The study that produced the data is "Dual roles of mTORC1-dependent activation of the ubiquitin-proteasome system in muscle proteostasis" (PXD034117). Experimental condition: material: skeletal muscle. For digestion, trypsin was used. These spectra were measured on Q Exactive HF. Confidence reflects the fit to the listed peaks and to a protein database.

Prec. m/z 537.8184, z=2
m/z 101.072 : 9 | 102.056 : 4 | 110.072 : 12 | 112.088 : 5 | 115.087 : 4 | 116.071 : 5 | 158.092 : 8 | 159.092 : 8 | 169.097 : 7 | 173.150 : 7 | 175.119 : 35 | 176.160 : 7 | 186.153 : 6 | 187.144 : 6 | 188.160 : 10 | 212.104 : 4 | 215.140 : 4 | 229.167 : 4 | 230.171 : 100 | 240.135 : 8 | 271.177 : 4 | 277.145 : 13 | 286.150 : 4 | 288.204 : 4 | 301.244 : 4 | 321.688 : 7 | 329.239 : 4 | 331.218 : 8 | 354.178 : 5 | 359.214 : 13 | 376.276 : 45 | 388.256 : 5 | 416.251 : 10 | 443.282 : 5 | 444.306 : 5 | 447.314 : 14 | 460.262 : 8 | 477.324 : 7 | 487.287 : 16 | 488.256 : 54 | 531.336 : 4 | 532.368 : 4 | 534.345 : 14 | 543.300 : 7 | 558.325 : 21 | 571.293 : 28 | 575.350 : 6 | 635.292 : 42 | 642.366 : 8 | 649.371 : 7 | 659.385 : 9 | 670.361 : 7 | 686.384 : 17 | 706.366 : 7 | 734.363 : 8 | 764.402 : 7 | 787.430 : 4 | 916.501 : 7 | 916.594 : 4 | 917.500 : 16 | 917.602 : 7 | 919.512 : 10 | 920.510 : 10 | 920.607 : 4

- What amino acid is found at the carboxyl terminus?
  Arginine [R].

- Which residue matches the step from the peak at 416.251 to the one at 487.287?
  Peak-to-peak difference 71.036; matches alanine (A), residue mass 71.037.

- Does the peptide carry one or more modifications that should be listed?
  Yes, this peptide carries a TMT 6/10/11-plex tag on the N-terminus.

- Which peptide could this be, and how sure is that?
  [+229.1629]-WAAQTIR
Confidence: almost certain, 99%

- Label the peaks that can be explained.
  * 101.07 = Q immonium
* 112.09 = R-NH3 immonium
* 158.09 = y1-NH3
* 159.09 = W immonium
* 175.12 = y1
* 230.17 = cleaved tag
* 271.18 = y2-NH3
* 288.20 = y2
* 388.26 = a1
* 416.25 = b1
* 487.29 = b2
* 558.33 = b3
* 659.39 = y6
* 686.38 = b4
* 787.43 = b5
Likely co-fragmented peptide: [+229.1629]-EEM[+15.9949]VLDDSAK[+229.1629], 3+, precursor 537.62. Ions: y1 376.28, y2 447.31, b2 488.26, y3 534.35, b3 635.29, y4 649.37, b4 734.36, y5 764.40